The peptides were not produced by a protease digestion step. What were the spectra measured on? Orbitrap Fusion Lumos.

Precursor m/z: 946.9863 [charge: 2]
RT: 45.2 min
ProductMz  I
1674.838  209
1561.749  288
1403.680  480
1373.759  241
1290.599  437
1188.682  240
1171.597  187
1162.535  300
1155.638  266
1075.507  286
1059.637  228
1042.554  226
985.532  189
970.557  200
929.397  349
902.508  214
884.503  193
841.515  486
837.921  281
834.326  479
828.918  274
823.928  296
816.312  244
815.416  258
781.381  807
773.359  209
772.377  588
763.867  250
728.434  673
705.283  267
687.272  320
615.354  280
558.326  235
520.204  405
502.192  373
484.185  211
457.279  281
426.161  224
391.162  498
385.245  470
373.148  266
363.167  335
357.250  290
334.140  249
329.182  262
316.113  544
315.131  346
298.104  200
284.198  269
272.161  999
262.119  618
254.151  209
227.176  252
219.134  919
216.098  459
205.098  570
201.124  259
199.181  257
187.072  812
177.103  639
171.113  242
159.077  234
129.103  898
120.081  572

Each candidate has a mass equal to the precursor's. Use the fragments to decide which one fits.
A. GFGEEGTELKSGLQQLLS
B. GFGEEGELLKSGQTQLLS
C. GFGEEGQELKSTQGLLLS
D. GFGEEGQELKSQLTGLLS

Answer: D
The counts of b and y ions that match are 10 for A, 10 for B, 16 for C and 18 for D.

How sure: very strong
Peaks accounted for: {"immonium F": 120.081, "internal TG": 159.077, "internal GL": 171.113, "a2": 177.103, "internal GE": 187.072, "internal LL-CO": 199.181, "y2-H2O": 201.124, "b2": 205.098, "internal SQ": 216.098, "y2": 219.134, "internal LL": 227.176, "internal LTG-H2O": 254.151, "b3": 262.119, "internal LTG": 272.161, "internal GLL": 284.198, "internal GEE-H2O": 298.104, "internal EGQ": 315.131, "internal GEE": 316.113, "internal SQL": 329.182, "internal FGE": 334.140, "a4": 363.167, "b4-H2O": 373.148, "internal LTGL": 385.245, "b4": 391.162, "internal LKSQ": 457.279, "b5-H2O": 502.192, "b5": 520.204, "b7-H2O": 687.272, "b7": 705.283, "b15-H2O^2": 772.377, "b15^2": 781.381, "b8-H2O": 816.312, "b16-H2O^2": 828.918, "b8": 834.326, "b16^2": 837.921, "b9-H2O": 929.397, "y10": 1059.637, "b10": 1075.507, "b11": 1162.535, "y11": 1188.682, "b12": 1290.599, "y13": 1373.759, "b13": 1403.680, "b15": 1561.749, "b16": 1674.838}